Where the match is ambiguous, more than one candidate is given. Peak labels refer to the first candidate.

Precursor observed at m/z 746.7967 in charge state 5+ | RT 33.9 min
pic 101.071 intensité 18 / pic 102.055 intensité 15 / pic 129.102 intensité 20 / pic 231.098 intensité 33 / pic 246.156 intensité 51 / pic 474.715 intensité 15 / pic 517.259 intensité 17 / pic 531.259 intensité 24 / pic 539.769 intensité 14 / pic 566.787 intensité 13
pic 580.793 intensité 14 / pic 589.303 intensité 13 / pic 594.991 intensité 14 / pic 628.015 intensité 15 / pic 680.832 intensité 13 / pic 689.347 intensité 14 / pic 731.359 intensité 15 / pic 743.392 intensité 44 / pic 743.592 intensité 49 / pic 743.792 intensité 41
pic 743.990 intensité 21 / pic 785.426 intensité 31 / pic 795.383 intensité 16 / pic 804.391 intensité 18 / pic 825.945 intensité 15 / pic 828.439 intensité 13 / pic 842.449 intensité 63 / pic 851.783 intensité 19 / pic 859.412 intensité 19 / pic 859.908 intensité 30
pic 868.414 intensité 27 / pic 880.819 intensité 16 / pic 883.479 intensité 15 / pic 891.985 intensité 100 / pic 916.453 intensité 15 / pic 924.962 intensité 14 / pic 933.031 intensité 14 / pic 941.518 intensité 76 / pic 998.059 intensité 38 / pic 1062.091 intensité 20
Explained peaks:
ion	m/z
y2+ +AR	246.156
y14++	785.426
y15++ +N	842.449
y16++ +V	891.985
y16+++	594.991
y17++ +V	941.518
y17+++	628.015
y18++ +L	998.059
y19++ +Q	1062.091
y23+++	851.783
b10++	539.769
b11++ +V	589.303
b13++ +AE	689.347
b15++ +TE	804.391
b16++ +Q	868.414
b17++ +L	924.962
y16-NH3++	883.479
b9-NH3++	474.715
b10-NH3++	531.259
b11-NH3++	580.793
b13-NH3++	680.832
b14-NH3++	731.359
b15-H2O++	795.383
b16-H2O++	859.412
b16-NH3++	859.908
b17-NH3++	916.453
a1+	101.071
p-NH3^5	743.392
internal-ET	231.098
immonium E	102.055
p-NH3^5 M+1	743.592
p-NH3^5 M+2	743.792
p-NH3^5 M+3	743.990
Assignment: QAEQGKHDAIVAETEQLVVNNAALRQLKADQDAR - probable
Molecular formula: C156H261N51O55; Calculated monoisotopic mass: 3728.9194 Da; Matched intensity: 90%; Backbone bonds with an ion: 10 of 33; Taxon: Akkermansia muciniphila; Stretches of unproven order: Q1-I10, A12-E13, T14-E15, N21-D32, A33-R34

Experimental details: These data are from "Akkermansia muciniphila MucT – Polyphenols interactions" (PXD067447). Organism of origin: Akkermansia muciniphila ATCC BAA-835. Cell pellets lysed by sonication in Tris buffer, proteins reduced, alkylated and trypsin digested; peptides analysed by nanoLC-MS/MS on an nLC1000 with an Orbitrap Exploris 480. Experimental condition: strain: MucT (ATCC BAA-835); material: cells; medium: basal medium; treatment: vehicle control; time: 12 h. Digestion protease: trypsin. MS/MS on Orbitrap Exploris 480, fragmentation by HCD.